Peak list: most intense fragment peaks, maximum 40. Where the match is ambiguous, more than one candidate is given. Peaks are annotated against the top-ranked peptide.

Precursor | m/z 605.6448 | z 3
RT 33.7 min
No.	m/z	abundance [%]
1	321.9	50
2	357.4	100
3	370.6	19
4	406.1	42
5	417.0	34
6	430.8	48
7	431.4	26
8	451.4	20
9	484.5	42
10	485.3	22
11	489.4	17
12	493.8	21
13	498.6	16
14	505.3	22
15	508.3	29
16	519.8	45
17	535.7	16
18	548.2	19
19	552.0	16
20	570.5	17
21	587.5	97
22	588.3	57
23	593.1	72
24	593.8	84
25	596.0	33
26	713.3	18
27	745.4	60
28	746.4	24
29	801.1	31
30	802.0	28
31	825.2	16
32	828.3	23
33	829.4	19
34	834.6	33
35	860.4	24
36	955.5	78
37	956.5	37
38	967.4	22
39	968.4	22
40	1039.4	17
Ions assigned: 745.4 = y7, 955.5 = y9, 552.0 = y10^2, 587.5 = y11^2, 505.3 = b5, 321.9 = b6^2, 713.3 = b7, 357.4 = b7^2, 860.4 = b8, 430.8 = b8^2, 535.7 = b10^2, 746.4 = y7+i, 956.5 = y9+i
Possible sequences:
  RGGSFHAFPIPEGESVK: 0.99
Modified residues: none
Chemical formula: C82H123N23O24
Precursor mass error: +0.8 ppm
Cleavages seen: 5 of 16
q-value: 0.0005
Measured neutral mass: 1813.913 Da

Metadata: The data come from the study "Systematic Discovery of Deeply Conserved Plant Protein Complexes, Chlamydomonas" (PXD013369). The sample was sourced from Chlamydomonas reinhardtii. Sample details: run type: fraction series; material: whole cells; fraction: 50. Proteins were digested with trypsin. For these spectra the fragmentation method was CID. Fragment masses are of low resolution, good to about 0.5 m/z.